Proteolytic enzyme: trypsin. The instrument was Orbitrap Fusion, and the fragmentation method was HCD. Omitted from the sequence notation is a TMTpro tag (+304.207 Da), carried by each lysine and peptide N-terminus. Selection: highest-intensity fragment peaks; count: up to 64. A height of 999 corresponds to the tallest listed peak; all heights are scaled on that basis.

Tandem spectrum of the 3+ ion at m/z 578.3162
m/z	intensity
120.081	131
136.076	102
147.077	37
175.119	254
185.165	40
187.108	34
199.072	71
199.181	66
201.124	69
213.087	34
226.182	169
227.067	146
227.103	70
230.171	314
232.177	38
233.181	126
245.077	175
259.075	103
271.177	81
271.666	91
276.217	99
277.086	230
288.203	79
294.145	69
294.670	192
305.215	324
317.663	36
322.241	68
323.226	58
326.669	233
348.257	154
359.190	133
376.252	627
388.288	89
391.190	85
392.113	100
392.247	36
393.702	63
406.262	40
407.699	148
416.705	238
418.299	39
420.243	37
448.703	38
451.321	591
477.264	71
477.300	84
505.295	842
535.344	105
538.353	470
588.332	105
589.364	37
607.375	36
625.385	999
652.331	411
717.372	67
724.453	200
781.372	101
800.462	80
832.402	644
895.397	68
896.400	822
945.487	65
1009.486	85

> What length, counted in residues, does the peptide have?
10 residues long.

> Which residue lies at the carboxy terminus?
K, that is, lysine.

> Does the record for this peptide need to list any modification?
Yes, this peptide carries oxidation on M3.

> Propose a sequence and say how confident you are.
AEM(+15.99)EDLVSSK - 99%

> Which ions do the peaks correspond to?
VS internal at 187.108, ED-H2O internal at 227.067, ED internal at 245.077, EM(+15.99)-H2O internal at 259.075, EM(+15.99) internal at 277.086, intact tag at 305.215, a1 at 348.257, b1 at 376.252, M(+15.99)ED internal at 392.113, y1 at 451.321, a2 at 477.300, b2 at 505.295, y2 at 538.353, b3-CH4SO at 588.332, y3-H2O at 607.375, y3 at 625.385, b3 at 652.331, b4-CH4SO at 717.372, y4 at 724.453, b4 at 781.372, b5-CH4SO at 832.402, b5 at 896.400, b6-CH4SO at 945.487, b6 at 1009.486

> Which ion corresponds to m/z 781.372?
Identity of m/z 781.372: b4 - the first 4 residues (AEME), charge 1+.

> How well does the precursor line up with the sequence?
The deviation from the calculated m/z of 578.3143 is +3.3 ppm.

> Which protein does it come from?
Myosin-11 (Fragments) (Myh11, Q63862), residues 866 to 875.

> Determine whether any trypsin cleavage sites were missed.
Zero missed sites.